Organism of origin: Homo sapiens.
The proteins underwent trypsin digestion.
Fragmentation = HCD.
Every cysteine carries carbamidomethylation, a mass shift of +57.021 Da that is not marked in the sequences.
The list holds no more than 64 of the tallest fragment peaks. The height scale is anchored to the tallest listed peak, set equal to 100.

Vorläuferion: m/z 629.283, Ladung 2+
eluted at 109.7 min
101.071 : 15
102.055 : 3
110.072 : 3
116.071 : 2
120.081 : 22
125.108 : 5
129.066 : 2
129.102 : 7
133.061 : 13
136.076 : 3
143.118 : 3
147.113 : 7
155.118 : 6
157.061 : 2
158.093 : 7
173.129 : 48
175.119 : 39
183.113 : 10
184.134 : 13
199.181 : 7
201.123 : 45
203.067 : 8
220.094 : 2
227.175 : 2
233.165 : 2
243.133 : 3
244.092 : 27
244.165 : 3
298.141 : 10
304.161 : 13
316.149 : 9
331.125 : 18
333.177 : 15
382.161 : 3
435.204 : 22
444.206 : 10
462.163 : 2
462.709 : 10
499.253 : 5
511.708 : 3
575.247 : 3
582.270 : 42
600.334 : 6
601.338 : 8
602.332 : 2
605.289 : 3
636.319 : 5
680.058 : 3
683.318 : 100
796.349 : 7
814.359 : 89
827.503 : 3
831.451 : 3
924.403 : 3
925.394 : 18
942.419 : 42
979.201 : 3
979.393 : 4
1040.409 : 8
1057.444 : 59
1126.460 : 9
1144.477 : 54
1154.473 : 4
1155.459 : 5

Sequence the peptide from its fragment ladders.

Precursor m/z = 629.283, charge = 2+, neutral mass = 1256.551 Da.

From a start of water plus a proton (19.018), the y ions read from the C-terminal end:
y1 175.119: +156.101 = R
y2 304.161: +129.042 = E
y3 435.204: +131.043 = M
y4 582.270: +147.066 = F
y5 683.318: +101.048 = T
y6 814.359: +131.041 = M
y7 942.419: +128.060 = Q
y8 1057.444: +115.025 = D
y9 1144.477: +87.033 = S
Intact peptide (MH+) less the final y ion: 113.08 = L/I

b ladder (N-terminus first), start = proton (1.007):
b2 201.123: +200.116 = a gap that fits L/I + S, or T + V (order open)
b3 316.149: +115.026 = D
b4 444.206: +128.057 = Q
b5 575.247: +131.041 = M

This spectrum was matched to LSDQMTFMER, which has a computed mass of 1256.553 Da. These steps cannot tell L from I.

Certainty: 99%
Assigned peaks: y1 = 175.119; y2 = 304.161; y3 = 435.204; y4 = 582.270; y5 = 683.318; y6 = 814.359; y7 = 942.419; y8 = 1057.444; y9 = 1144.477; b2 = 201.123; b3 = 316.149; b4 = 444.206; b5 = 575.247; y1-NH3 = 158.093; y6-H2O = 796.349; y7-H2O = 924.403; y7-NH3 = 925.394; y7-H2O 2+ = 462.709; y8-NH3 = 1040.409; y9-H2O = 1126.460; b2-H2O = 183.113; b3-H2O = 298.141; a2 = 173.129; internal-SD = 203.067; internal-DQ = 244.092; internal-SDQ = 331.125; internal-SDQM = 462.163; immonium Q = 101.071; immonium E = 102.055; immonium F = 120.081